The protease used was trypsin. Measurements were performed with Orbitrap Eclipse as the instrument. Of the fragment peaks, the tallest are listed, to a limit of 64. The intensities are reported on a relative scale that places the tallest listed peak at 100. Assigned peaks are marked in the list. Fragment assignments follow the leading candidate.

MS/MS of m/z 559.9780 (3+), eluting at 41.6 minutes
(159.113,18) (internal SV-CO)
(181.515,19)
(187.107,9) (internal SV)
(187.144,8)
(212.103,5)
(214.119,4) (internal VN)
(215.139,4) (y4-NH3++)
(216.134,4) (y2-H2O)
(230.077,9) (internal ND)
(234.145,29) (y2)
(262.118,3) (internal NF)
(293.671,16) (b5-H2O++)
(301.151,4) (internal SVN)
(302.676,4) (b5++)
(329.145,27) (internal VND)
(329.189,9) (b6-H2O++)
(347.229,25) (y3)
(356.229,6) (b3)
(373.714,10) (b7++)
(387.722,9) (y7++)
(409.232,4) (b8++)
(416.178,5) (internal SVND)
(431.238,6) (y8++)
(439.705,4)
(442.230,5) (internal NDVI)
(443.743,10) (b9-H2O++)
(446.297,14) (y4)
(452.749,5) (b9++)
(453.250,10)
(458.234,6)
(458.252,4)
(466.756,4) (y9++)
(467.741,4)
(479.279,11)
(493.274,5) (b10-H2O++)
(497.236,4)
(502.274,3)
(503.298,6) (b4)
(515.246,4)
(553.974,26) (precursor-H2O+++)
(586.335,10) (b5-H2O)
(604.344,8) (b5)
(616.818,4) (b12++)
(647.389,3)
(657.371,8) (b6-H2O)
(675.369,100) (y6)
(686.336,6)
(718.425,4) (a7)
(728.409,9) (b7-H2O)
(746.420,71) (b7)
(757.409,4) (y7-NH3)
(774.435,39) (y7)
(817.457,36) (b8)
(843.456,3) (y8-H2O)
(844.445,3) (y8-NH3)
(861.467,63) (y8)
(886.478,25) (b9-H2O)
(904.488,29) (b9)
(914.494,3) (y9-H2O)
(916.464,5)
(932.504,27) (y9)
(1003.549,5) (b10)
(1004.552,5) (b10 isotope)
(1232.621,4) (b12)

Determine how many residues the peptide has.
The peptide is 16 residues long.

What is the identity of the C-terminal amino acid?
The residue is lysine (K).

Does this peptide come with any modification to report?
No reportable modification.

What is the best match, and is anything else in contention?
KLNFTAAASVNDVISK [confident]

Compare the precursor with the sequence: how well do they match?
With a calculated m/z of 559.9772, the error comes to +1.4 ppm.

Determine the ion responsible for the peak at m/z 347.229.
At m/z 347.229: y3, corresponding to the last 3 residues (ISK), charge 1+.

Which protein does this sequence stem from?
methionine--tRNA ligase (CHLRE_02g087950v5, A0A2K3E124), residues 26 to 41.

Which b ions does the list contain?
b3, b4, b5, b7, b8, b9, b10 and b12.